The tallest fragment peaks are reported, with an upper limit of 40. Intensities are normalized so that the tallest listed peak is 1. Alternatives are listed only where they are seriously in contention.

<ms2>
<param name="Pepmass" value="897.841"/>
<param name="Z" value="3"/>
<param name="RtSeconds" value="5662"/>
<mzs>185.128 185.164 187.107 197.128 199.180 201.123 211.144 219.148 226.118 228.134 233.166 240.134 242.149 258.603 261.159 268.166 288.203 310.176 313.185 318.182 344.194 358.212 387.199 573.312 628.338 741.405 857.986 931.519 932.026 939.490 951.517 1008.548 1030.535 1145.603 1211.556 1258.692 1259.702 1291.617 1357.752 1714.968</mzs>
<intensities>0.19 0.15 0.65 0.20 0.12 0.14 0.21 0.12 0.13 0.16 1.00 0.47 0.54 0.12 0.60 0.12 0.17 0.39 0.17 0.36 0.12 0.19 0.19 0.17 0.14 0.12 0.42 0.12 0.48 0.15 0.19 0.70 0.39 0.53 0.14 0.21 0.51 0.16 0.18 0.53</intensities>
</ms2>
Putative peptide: FLGSLGALAFPIFVLHGPIGQVFYK
Reliability: very likely
Modified residues: none | Calculated monoisotopic mass: 2690.4989 Da | Source protein: Acyltransferase 3 domain-containing protein (PTTT1_LOCUS52966, A0A8J9TNS5) | Position in protein: 203-227 | Organism: Phaeodactylum tricornutum | Neutral mass: 2690.501 Da | Stretches of unproven order: F1-L2, S4-A9, P11-F13, P18-F23, Y24-K25
Explained peaks: 185.128 (int AL), 201.123 (int SL), 211.144 (int PI), 228.134 (int QV), 233.166 (a2), 242.149 (int LGA), 261.159 (b2), 268.166 (int GPI), 310.176 (y2), 313.185 (int GALA), 318.182 (b3), 358.212 (int FPI), 387.199 (b4-H2O), 573.312 (y10++), 628.338 (b7-H2O), 857.986 (y15++), 931.519 (y16++), 951.517 (y8), 1008.548 (y9), 1145.603 (y10), 1258.692 (y11), 1357.752 (y12), 1714.968 (y15)

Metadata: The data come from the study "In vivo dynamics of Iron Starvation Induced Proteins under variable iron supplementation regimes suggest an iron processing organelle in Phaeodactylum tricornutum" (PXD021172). The sample was sourced from Phaeodactylum tricornutum. Experimental condition: material: cells. The proteins underwent trypsin digestion. Measured on Q Exactive Plus.